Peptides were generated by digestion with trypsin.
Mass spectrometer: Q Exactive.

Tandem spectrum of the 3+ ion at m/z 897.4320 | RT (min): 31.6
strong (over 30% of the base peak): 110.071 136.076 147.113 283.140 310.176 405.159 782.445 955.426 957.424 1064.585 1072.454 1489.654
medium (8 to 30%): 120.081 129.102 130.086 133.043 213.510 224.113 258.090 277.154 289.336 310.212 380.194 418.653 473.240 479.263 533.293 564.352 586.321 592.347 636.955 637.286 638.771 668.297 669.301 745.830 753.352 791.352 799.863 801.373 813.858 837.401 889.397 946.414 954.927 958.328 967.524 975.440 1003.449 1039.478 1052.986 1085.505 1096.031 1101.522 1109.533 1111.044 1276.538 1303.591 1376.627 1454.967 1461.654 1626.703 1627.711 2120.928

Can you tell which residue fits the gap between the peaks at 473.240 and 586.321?
Between the peaks lies a gap of 113.081, matching leucine or isoleucine (L/I), for which the residue mass is 113.084.

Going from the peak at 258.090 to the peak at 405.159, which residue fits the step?
The peaks are 147.069 apart, matching phenylalanine (F) with residue mass 147.068.

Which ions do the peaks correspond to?
110.071 Imm-H
120.081 Imm-F
129.102 y1-H2O
130.086 y1-NH3
133.043 a1
136.076 Imm-Y
147.113 y1
258.090 b2
277.154 int(LY)
283.140 int(PAN)
310.176 y2
310.212 int(PVL)
380.194 int(PANP)
405.159 b3
473.240 y3
479.263 int(PANPV)
586.321 y4
592.347 int(PANPVL)
638.771 b11^2
668.297 int(PSRPDN[+0.9840])
782.445 y6
813.858 b14^2
889.397 b16-NH3^2
946.414 b17-NH3^2
954.927 b17^2
955.426 b17^2 M+1
957.424 b8
967.524 y8
1003.449 b18^2
1052.986 b19^2
1064.585 y9
1072.454 b9
1109.533 b20^2
1276.538 b11
1461.654 a13
1489.654 b13
1626.703 b14
1627.711 b14 M+1

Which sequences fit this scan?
{"C[+57.0215]PFPSRPDN[+0.9840]GFVNHPANPVLYYK": "high"}

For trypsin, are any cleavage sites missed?
It has none.

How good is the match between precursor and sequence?
The theoretical value, m/z 897.4322, yields a relative error of -0.2 ppm.

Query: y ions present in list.
y1, y2, y3, y4, y6, y8 and y9.

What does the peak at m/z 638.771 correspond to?
The ion at m/z 638.771 is b11^2, corresponding to the first 11 residues (CPFPSRPDNGF), charge 2+.